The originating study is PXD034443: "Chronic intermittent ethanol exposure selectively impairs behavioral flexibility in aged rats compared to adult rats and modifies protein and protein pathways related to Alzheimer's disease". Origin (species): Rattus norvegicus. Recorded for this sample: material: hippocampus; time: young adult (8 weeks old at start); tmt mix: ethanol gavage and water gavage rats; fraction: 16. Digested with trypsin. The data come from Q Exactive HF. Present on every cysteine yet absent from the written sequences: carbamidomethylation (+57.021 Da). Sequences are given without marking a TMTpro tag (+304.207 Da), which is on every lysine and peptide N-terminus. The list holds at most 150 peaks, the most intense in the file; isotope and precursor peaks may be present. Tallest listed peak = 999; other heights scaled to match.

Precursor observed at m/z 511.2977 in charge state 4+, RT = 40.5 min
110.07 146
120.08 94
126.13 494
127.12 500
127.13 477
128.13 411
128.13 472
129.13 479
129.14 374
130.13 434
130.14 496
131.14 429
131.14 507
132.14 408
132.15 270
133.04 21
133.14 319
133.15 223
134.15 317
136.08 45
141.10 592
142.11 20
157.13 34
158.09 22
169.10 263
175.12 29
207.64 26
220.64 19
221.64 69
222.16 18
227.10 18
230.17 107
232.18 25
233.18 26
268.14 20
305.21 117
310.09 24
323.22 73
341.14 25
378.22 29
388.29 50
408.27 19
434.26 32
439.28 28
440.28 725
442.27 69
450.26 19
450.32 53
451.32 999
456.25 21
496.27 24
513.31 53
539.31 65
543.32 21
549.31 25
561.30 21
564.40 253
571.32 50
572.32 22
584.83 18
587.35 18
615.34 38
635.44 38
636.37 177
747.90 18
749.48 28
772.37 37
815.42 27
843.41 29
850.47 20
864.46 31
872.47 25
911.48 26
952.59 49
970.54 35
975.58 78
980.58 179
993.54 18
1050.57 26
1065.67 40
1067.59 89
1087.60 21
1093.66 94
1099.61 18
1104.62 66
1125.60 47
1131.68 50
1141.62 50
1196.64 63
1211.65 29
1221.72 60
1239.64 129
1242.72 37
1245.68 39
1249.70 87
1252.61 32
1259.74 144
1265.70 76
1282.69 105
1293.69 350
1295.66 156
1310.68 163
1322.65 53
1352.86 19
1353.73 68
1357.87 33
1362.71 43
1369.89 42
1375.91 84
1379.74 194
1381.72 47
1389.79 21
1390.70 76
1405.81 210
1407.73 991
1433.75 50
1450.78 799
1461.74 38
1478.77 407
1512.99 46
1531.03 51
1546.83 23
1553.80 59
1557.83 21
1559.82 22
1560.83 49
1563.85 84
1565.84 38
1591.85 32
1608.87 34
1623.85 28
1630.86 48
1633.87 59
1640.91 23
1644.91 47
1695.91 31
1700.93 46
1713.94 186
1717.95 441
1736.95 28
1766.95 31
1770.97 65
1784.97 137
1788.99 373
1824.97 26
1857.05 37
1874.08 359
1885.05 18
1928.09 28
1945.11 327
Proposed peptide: PAYFQRPENALK, very strong, 99%
Modified residues: only the fixed ones | Chemical formula: C82[13C]14H150N20[15N]4O24 | Error: +0.5 ppm | Bonds covered: 9 of 11 | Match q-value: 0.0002 | From protein: Eukaryotic translation initiation factor 3 subunit A (Eif3a, Q1JU68) | Residues: 2-13
Peak assignments:
451.32 → y1+
1407.73 → b9+
1450.78 → a10+
131.14 → reporter ion
127.12 → reporter ion
130.14 → reporter ion
126.13 → reporter ion
129.13 → reporter ion
127.13 → reporter ion
128.13 → reporter ion
130.13 → reporter ion
131.14 → reporter ion
128.13 → reporter ion
132.14 → reporter ion
1478.77 → b10+
129.14 → reporter ion
1293.69 → b8+
133.14 → reporter ion
134.15 → reporter ion
132.15 → reporter ion
564.40 → y2+
133.15 → reporter ion
1379.74 → a9+
636.37 → b3+
1259.74 → y8+
305.21 → whole tag
120.08 → F immonium
1067.59 → b6+
1563.85 → a11+
975.58 → y6+
1265.70 → a8+
1390.70 → b9-NH3+
1131.68 → y7+
136.08 → Y immonium
635.44 → y3+
1461.74 → b10-NH3+
1242.72 → y8-NH3+
1591.85 → b11+
749.48 → y4+
1050.57 → b6-NH3+
341.14 → int. PEN
1640.91 → y11+
1389.79 → y9-NH3+